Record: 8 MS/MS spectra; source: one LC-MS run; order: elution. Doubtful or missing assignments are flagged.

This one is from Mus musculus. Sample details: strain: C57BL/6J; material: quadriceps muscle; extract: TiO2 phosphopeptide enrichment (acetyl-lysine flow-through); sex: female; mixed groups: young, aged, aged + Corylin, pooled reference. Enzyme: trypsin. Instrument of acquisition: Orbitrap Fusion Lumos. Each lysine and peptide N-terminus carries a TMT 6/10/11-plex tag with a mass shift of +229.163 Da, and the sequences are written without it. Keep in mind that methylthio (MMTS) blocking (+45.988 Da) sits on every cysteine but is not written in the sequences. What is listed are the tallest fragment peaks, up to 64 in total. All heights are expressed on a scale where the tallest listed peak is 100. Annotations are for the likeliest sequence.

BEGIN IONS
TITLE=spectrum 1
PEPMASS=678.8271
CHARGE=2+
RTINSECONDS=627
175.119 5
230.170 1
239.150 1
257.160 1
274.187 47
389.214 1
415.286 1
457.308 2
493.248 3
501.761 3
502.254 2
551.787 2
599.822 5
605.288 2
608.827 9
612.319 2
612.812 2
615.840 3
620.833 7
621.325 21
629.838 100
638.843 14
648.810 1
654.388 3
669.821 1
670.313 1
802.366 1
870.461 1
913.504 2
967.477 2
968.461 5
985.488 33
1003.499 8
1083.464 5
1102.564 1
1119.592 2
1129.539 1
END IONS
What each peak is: 175.119: y1, 274.187: y2, 389.214: y3, 605.288: y5, 457.308: b2, 1083.464: b7, 257.160: y2-17, 802.366: y7-98, 654.388: b4-98, 870.461: b6-98, 985.488: b7-98, 493.248: b7-98(2+), 629.838: parent-98(2+), 669.821: parent-18(2+), 670.313: parent-17(2+), 230.170: cleaved tag
Proposed peptide: ARQS(ph)SEDVR (strong)

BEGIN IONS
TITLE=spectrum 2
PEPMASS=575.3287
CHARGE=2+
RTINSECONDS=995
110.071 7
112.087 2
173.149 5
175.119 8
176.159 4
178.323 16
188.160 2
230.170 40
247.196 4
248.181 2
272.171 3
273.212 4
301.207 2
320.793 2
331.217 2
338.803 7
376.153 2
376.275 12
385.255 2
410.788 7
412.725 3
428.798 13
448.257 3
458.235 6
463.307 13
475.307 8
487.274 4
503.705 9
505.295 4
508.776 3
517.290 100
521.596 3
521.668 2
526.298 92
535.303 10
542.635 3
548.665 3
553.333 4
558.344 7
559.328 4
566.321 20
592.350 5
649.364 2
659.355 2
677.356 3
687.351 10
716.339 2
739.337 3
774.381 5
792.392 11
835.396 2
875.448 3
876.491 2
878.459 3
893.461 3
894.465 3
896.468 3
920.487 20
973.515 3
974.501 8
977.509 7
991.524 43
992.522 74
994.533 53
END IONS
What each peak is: 376.275: y1, 463.307: y2, 592.350: y3, 301.207: b1, 687.351: b5, 774.381: b6, 273.212: a1, 659.355: a5, 566.321: parent-18(2+), 230.170: cleaved tag
Proposed peptide: AAEGESK (moderate)

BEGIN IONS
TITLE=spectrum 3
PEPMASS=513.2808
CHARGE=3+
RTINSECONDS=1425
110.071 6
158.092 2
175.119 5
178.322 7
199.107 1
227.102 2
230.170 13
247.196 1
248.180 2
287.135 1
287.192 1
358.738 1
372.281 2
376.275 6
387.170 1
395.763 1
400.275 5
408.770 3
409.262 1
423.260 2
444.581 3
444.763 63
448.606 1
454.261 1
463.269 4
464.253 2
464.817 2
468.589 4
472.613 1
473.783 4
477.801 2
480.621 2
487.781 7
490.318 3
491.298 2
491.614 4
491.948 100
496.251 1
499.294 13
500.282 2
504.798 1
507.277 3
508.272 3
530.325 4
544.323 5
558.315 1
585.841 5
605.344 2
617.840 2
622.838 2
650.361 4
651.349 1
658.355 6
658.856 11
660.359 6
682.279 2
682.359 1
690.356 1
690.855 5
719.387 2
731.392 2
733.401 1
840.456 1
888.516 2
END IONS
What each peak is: 175.119: y1, 358.738: b2(2+), 423.260: b3(2+), 487.781: b4(2+), 544.323: b5(2+), 617.840: b6(2+), 682.359: b7(2+), 158.092: y1-17, 287.135: y2-17, 500.282: y4-64, 491.948: parent-64(3+), 507.277: parent-18(3+), 230.170: cleaved tag
Proposed peptide: EKEELM(ox)ER (moderate)

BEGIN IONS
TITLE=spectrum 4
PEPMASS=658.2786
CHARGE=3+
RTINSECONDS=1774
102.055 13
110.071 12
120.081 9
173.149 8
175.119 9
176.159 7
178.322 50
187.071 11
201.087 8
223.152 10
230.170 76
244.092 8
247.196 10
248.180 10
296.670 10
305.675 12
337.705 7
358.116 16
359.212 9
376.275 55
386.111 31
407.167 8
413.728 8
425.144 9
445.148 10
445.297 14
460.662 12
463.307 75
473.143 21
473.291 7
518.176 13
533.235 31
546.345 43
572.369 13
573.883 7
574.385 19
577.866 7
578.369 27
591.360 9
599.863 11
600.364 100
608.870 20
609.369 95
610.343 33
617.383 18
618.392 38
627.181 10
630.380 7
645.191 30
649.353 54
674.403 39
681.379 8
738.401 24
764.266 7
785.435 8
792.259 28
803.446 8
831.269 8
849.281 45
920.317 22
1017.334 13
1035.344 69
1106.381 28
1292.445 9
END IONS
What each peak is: none
Proposed peptide: no reliable match

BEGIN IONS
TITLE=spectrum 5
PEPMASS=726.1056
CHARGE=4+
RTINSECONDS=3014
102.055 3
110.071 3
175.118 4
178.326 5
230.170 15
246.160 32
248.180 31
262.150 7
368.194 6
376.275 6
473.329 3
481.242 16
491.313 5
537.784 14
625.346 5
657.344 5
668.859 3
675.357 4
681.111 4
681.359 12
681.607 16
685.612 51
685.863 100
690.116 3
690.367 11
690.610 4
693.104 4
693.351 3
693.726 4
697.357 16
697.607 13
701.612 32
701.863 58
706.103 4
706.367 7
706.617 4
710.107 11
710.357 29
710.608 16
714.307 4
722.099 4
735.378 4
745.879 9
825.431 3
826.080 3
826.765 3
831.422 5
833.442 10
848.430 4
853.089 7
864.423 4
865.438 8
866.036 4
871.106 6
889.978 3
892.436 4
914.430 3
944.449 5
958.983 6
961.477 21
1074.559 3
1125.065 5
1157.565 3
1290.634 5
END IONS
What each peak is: none
Proposed peptide: unidentified

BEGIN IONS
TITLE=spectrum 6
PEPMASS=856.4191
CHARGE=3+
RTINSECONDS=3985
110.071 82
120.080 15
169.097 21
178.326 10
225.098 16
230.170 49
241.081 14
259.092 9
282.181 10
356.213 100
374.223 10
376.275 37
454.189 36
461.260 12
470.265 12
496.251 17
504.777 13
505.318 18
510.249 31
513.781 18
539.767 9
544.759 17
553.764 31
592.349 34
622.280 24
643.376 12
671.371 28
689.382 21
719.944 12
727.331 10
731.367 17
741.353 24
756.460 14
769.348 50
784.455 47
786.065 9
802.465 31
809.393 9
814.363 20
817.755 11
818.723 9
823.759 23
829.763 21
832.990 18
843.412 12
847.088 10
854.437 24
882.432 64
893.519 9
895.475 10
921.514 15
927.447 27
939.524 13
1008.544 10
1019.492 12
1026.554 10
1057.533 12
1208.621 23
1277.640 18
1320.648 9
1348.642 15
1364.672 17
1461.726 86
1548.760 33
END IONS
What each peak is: none
Proposed peptide: no confident match

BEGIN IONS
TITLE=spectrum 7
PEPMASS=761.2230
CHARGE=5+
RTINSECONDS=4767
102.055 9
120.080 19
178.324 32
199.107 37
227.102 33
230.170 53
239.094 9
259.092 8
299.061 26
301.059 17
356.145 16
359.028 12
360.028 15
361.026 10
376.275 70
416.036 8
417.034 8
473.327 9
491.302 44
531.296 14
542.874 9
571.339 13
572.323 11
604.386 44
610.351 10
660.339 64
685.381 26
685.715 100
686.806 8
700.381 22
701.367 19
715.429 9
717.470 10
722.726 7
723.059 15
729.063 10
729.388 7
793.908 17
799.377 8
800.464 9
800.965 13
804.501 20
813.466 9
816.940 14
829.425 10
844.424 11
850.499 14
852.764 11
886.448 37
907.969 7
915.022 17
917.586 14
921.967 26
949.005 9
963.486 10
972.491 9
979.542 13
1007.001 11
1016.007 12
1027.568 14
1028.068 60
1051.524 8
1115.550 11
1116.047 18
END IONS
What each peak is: 376.275: y1, 491.302: y2, 604.386: y3, 717.470: y4, 804.501: y5, 917.586: y6, 915.022: y15(2+), 531.296: b3, 660.339: b4, 844.424: b6, 356.145: int. EEP, 102.055: imm E, 230.170: cleaved tag
Proposed peptide: ATEEPSGTGSDELIKSDQVNGVLVLSLLDK (strong)

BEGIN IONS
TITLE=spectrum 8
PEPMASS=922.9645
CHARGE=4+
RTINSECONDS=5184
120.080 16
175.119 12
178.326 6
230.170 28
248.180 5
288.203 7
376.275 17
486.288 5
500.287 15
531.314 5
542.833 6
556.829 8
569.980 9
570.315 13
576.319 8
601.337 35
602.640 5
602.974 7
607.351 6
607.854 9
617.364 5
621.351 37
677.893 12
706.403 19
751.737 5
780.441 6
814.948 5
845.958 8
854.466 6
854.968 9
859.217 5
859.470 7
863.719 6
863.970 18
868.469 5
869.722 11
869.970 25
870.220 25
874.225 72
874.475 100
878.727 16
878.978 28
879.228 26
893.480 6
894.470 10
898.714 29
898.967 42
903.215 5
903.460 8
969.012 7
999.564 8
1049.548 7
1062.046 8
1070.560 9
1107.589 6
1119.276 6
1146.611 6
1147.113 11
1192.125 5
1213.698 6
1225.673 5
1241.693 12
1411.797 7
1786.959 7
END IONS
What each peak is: none
Proposed peptide: no confident match